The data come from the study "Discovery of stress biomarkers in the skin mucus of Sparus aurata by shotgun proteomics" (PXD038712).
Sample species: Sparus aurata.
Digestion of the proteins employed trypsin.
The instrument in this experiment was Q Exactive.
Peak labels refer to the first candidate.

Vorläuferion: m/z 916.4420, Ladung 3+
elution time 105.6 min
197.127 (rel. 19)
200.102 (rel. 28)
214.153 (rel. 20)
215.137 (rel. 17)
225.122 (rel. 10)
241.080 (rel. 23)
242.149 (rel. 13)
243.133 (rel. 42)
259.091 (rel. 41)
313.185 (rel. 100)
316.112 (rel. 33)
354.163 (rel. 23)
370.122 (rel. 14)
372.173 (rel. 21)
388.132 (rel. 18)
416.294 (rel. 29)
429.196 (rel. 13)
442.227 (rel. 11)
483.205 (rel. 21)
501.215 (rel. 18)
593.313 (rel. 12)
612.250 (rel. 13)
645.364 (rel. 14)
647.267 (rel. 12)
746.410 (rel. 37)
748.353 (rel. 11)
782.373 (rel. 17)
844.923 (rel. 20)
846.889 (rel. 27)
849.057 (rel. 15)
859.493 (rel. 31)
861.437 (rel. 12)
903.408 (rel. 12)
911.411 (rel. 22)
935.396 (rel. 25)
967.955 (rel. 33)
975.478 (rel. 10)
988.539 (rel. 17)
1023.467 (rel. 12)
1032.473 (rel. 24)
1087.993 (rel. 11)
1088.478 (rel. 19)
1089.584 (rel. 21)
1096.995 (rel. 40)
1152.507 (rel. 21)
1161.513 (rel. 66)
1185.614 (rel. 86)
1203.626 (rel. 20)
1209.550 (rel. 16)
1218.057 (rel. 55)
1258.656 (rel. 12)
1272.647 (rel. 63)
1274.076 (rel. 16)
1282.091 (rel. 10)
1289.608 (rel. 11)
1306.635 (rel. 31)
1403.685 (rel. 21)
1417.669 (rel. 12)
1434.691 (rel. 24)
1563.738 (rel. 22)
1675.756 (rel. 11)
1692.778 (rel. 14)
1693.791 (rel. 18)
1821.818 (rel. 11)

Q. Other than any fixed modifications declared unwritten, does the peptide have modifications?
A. Nope.

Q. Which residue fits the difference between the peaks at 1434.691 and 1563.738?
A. Here the gap is 129.047, a match for glutamate (E) with its residue mass of 129.043.

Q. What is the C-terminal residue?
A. It is lysine (K).

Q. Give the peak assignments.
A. 416.29 is y3 | 645.36 is y5 | 746.41 is y6 | 859.49 is y7 | 988.54 is y8 | 1089.58 is y9 | 1203.63 is y10 | 1306.64 is y11 | 1434.69 is y12 | 1563.74 is y13 | 782.37 is y13^2+ | 1692.78 is y14 | 846.89 is y14^2+ | 1821.82 is y15 | 911.41 is y15^2+ | 967.96 is y16^2+ | 1032.47 is y17^2+ | 1097.00 is y18^2+ | 1161.51 is y19^2+ | 1218.06 is y20^2+ | 1282.09 is y21^2+ | 313.19 is b3 | 1185.61 is y10-18 | 593.31 is y10-18^2+ | 1289.61 is y11-17 | 1417.67 is y12-17 | 1675.76 is y14-17 | 1023.47 is y17-18^2+ | 1087.99 is y18-18^2+ | 1088.48 is y18-17^2+ | 1152.51 is y19-18^2+ | 1209.55 is y20-17^2+ | 197.13 is internal LT-18 | 200.10 is internal AQ | 214.15 is internal QL-28 | 215.14 is internal LT | 225.12 is internal LE-18 | 241.08 is internal EE-18 | 242.15 is internal QL | 243.13 is internal LE | 259.09 is internal EE | 354.16 is internal LEE-18 | 370.12 is internal EEE-18 | 372.17 is internal LEE | 388.13 is internal EEE | 442.23 is internal AQLE | 501.22 is internal LEEE | 1693.79 is y14 iso1

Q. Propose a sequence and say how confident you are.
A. IAQLEEELEEEQCNTELTNDRLK
Confidence in the match: almost certain
Alternative assignments: none found

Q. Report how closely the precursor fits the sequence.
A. +2.7 ppm, based on a calculated m/z of 916.4395.

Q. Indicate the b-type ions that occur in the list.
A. b3.